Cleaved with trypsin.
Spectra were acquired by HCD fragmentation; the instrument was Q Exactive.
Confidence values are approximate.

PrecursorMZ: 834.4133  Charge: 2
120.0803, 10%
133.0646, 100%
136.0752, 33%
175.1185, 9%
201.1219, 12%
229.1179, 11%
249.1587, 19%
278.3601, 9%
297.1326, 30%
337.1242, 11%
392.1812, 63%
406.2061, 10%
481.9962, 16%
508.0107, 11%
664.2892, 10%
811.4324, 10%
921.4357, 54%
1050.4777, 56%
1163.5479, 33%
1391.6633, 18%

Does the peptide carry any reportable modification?
No reportable modification.

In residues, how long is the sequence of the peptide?
A total of 15 residues.

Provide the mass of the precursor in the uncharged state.
Take the m/z, subtract 1.00728, multiply what remains by 2, and you get 1666.812 Da.

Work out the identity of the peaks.
136.0752 is imm. Y, 175.1185 is y1, 201.1219 is int. DL-CO, 229.1179 is int. DL, 249.1587 is a2, 392.1812 is b3, 406.2061 is y4, 664.2892 is y6, 921.4357 is y9, 1050.4777 is y10, 1163.5479 is y11, 1391.6633 is y13

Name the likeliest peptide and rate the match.
IYDLLESGLEESGSR
Certainty: high

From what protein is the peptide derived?
Kinesin-like protein KIP2 (KIP2, P28743), residues 258 to 272.

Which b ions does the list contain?
b3.